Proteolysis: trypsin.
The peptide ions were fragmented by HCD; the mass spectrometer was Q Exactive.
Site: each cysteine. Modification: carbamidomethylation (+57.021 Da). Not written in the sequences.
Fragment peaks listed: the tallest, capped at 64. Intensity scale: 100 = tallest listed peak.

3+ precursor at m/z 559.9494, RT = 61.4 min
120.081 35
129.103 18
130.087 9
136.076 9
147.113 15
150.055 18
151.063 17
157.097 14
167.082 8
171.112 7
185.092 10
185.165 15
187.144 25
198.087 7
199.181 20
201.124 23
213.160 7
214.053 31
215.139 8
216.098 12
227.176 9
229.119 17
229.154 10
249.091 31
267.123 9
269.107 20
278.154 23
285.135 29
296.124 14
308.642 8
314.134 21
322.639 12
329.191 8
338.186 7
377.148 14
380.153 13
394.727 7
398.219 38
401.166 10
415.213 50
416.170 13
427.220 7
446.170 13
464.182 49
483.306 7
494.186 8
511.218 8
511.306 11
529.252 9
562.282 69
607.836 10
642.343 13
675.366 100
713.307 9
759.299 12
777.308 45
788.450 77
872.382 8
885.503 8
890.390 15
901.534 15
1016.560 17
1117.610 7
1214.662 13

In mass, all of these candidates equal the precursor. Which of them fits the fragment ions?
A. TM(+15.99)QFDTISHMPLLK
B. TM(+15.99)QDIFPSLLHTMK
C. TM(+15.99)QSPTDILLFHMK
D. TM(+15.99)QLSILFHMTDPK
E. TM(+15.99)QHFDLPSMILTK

The peptide is TM(+15.99)QSPTDILLFHMK (C).

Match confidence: secure
Assignments: y1 147.113; y2 278.154; y3 415.213; y4 562.282; y5 675.366; y5(2+) 338.186; y6 788.450; y6(2+) 394.727; y7 901.534; y8 1016.560; y9 1117.610; y10 1214.662; y10(2+) 607.836; b2 249.091; b3 377.148; b4 464.182; b7 777.308; b8 890.390; y1-18 129.103; y1-17 130.087; y11-18(2+) 642.343; b2-64 185.092; b4-18 446.170; b7-64 713.307; b7-18 759.299; b8-18 872.382; internal-QS-18 198.087; internal-IL-28 199.181; internal-DI-28 201.124; internal-QS 216.098; internal-IL 227.176; internal-DI 229.119; internal-HM 269.107; internal-FH 285.135; internal-PTD-18 296.124; internal-PTD 314.134; internal-LFH 398.219; internal-SPTD 401.166; internal-PTDI 427.220; internal-LLFH 511.306; immonium F 120.081